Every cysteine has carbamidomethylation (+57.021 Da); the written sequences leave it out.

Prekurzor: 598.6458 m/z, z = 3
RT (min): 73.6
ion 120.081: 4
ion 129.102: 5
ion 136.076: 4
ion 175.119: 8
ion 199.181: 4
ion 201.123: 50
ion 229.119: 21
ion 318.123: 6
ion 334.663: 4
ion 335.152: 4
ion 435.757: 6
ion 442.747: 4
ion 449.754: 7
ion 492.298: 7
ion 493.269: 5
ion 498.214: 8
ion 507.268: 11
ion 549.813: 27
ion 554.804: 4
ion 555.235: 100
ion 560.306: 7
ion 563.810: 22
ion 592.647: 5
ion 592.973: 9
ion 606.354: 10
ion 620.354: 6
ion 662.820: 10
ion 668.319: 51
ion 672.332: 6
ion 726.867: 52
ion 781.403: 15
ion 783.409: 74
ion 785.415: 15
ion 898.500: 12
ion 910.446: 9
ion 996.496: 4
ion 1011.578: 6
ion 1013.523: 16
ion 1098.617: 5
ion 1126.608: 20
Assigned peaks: 136.08 (imm Y), 175.12 (y1), 201.12 (a2), 229.12 (b2), 318.12 (y2-NH3), 334.66 (y5^2), 335.15 (y2), 442.75 (b7^2), 498.21 (y3), 507.27 (b8^2), 554.80 (b9-H2O^2), 555.24 (y4), 560.31 (y13^3), 563.81 (b9^2), 592.65 (p-H2O^3), 592.97 (p-NH3^3), 620.35 (b10^2), 662.82 (y10^2), 668.32 (y5), 726.87 (y11^2), 781.40 (y6), 783.41 (y12^2), 910.45 (y7), 996.50 (b8-NH3), 1013.52 (b8), 1098.62 (a9), 1126.61 (b9)
Possible identities:
1) DLLKREEELIGYCR, 0.99
Modified residues: only the fixed ones; Formula: C77H128N22O25S; Theoretical neutral mass: 1792.9142 Da; Precursor mass error: +0.8 ppm; Intensity explained: 82%; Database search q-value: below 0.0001

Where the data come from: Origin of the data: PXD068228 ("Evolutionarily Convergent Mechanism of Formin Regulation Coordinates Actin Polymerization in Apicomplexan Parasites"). Sample organism: Toxoplasma gondii ME49. Sample conditions: strain: ME49; extract: in-gel tryptic digest. Protease: trypsin. The measurements were made on Orbitrap Eclipse.